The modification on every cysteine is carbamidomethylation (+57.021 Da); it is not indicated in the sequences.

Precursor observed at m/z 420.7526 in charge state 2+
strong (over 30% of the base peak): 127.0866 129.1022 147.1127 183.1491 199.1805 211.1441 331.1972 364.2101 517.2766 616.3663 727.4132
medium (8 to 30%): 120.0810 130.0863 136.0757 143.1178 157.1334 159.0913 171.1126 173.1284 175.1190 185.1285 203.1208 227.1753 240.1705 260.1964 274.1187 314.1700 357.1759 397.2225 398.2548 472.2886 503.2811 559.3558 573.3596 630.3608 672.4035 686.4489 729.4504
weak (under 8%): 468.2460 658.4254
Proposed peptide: LPLWPSK (confidence 0.99)
PTMs: none
Chemical formula: C42H65N9O9
Calculated mass: 839.4905 Da
Explained intensity: 53%
Backbone bonds with an ion: 5 of 6
Order taken from the database: P5-S6
Peaks accounted for:
129.10 y1-H2O
130.09 y1-NH3
147.11 y1
159.09 imm(W)
183.15 a2
211.14 b2
314.17 y3-NH3
331.20 y3
364.21 y6++
397.22 internal PLW
517.28 y4
630.36 y5
727.41 y6

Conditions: Sample from Arabidopsis thaliana. Digestion was done with trypsin. Instrument used: LTQ. Fragmentation used: HCD.